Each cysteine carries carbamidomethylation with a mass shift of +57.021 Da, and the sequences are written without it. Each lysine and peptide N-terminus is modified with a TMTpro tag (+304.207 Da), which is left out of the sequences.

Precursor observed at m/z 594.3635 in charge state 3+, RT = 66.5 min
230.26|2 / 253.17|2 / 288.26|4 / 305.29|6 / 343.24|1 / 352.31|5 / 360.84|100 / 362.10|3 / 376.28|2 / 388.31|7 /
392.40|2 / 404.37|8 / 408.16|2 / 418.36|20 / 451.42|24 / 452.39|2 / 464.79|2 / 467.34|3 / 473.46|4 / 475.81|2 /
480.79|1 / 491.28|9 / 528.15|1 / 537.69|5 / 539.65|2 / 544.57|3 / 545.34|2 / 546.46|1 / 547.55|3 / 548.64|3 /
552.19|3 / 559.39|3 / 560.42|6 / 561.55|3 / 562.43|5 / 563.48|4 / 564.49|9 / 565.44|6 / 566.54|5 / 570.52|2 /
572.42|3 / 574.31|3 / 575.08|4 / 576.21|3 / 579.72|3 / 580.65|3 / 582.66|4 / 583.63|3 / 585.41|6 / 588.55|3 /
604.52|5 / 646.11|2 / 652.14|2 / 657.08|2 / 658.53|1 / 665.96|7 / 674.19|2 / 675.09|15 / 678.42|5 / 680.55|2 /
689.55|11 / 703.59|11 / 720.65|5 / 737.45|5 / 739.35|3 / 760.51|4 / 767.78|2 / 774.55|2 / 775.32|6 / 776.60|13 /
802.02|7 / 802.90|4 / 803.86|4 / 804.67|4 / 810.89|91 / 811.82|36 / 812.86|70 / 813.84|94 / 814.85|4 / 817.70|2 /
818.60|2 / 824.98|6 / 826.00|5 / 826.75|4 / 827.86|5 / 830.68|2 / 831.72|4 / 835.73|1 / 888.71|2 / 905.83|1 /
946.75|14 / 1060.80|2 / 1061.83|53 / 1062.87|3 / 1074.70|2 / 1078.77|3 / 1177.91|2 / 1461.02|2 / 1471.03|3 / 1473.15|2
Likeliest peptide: VSLVGADDLRK
Match probability: 99%
Could also be: -
Mods: only the fixed ones
Chemical formula: C66[13C]14H139N17[15N]4O23
Monoisotopic mass: 1780.0704 Da
Precursor error: -1.0 ppm
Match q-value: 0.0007
Source protein: Protein scribble homolog (SCRIB, Q14160)
Position in protein: 1377-1387
Species: Homo sapiens
Annotation: b8+ (1061.83), y1+ (451.42), y4++ (418.36), b7+ (946.75), y10++ (689.55), b4+ (703.59), b2+ (491.28), b1+ (404.37), b10++ (665.96), y3+ (720.65), b3+ (604.52), b2-H2O+ (473.46), b5+ (760.51), b6+ (831.72), b8+ iso1 (1062.87), y7+ (1078.77), y4-H2O+ (817.70), y1+ iso1 (452.39)

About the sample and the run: The sample originates from Homo sapiens. Recorded for this sample: strain: HEK293T; material: cell lysate, soluble fraction after heating; treatment: thermal gradient 42-62 °C (PISA). Digestion enzyme: trypsin. The peptide ions were fragmented by CID; the mass spectrometer was Orbitrap Eclipse. Low-resolution MS/MS; allow 0.5 m/z on fragment masses.